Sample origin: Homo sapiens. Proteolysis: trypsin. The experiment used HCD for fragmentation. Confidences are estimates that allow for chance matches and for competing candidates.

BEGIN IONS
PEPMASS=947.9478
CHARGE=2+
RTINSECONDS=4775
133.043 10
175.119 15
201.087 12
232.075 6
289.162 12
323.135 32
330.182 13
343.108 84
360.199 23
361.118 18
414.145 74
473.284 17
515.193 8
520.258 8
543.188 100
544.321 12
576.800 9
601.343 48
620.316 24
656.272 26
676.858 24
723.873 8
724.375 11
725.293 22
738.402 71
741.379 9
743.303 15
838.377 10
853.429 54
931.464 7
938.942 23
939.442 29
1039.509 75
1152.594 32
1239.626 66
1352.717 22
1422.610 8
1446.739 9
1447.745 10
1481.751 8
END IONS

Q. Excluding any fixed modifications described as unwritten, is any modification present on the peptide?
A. Yes, the peptide bears cyclisation to pyroglutamate on the N-terminus and carbamidomethylation on C3.

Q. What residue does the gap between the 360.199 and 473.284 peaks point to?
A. The observed gap, 113.085, agrees with the residue mass of leucine or isoleucine (L/I), 113.084.

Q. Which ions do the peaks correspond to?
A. 175.119 (y1 +R); 289.162 (y2 +N); 360.199 (y3 +A); 473.284 (y4 +L); 544.321 (y5 +A); 601.343 (y6 +G); 738.402 (y7 +H); 853.429 (y8 +D); 1039.509 (y9 +W); 520.258 (y9^2); 1152.594 (y10 +L); 576.800 (y10^2); 1239.626 (y11 +S); 620.316 (y11^2); 1352.717 (y12 +L); 676.858 (y12^2); 1481.751 (y13 +E); 741.379 (y13^2); 343.108 (b3 +(-17.03)-QAC(+57.02)); 414.145 (b4 +A); 543.188 (b5 +E); 656.272 (b6 +L); 743.303 (b7 +S); 1422.610 (b13); 725.293 (b7-H2O); 838.377 (b8-H2O); 515.193 (a5); 938.942 (parent-H2O^2); 939.442 (parent-NH3^2); 201.087 (AE internal); 232.075 (AC(+57.02) internal); 361.118 (C(+57.02)AE internal); 133.043 (imm(C(cam)))

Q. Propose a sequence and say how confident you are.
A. (-17.03)-QAC(+57.02)AELSLWDHGALANR
ID confidence: firm
Also possible: none close

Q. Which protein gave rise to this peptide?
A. Synaptotagmin-like protein 1 (SYTL1, Q8IYJ3), residues 489 to 505.

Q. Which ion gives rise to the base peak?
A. m/z 543.188: b5, the first 5 residues (QACAE), charge 1+.

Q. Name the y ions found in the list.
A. y1, y2, y3, y4, y5, y6, y7, y8, y9, y10, y11, y12 and y13.

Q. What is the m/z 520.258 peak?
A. Assignment for m/z 520.258: y9^2, i.e. the last 9 residues (WDHGALANR), charge 2+.